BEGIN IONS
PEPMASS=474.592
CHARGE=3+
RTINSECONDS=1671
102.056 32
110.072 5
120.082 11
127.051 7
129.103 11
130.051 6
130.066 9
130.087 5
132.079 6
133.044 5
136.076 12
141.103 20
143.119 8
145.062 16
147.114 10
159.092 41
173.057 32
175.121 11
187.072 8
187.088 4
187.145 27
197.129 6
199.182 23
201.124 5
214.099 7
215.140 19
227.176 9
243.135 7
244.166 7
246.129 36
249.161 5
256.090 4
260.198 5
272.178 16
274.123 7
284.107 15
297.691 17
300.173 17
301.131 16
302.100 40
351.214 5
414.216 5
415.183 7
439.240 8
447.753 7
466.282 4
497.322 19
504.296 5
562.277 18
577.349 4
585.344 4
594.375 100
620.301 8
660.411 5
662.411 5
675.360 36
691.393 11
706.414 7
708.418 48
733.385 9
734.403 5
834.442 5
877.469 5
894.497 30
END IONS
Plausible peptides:
  N(deam)GEIIWNPPRPK 0.98
PTMs: deamidation on N1
Molecular formula: C65H100N18O18
Calculated mass: 1420.7463 Da
Backbone bonds with an ion: 9 of 11
Neutral mass: 1420.754 Da
Order not shown by the fragments: N1-G2, P9-R10
Identified fragments: Imm-E 102.056, y1-H2O 129.103, y1-NH3 130.087, a2 145.062, y1 147.114, Imm-W 159.092, b2 173.057, GE internal 187.072, II-CO internal 199.182, EI-CO internal 215.140, II internal 227.176, EI internal 243.135, y2 244.166, IW-CO internal 272.178, y5++ 297.691, IW internal 300.173, WN internal 301.131, b3 302.100, PPR internal 351.214, IWN internal 414.216, b4 415.183, y7-NH3++ 439.240, y7++ 447.753, y4 497.322, y8++ 504.296, y5-NH3 577.349, y5 594.375, y6-NH3 691.393, y6 708.418, y7-NH3 877.469, y7 894.497

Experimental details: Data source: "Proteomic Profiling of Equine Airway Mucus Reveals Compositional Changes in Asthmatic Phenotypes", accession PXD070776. Sampled organism(s): Equus caballus. Sample details: material: airway mucus from bronchoalveolar lavage fluid; extract: Alcian Blue precipitated mucus pellet, FASP tryptic digest. Protein digestion was performed with trypsin. Tandem mass spectra were obtained on Q Exactive HF by means of HCD fragmentation.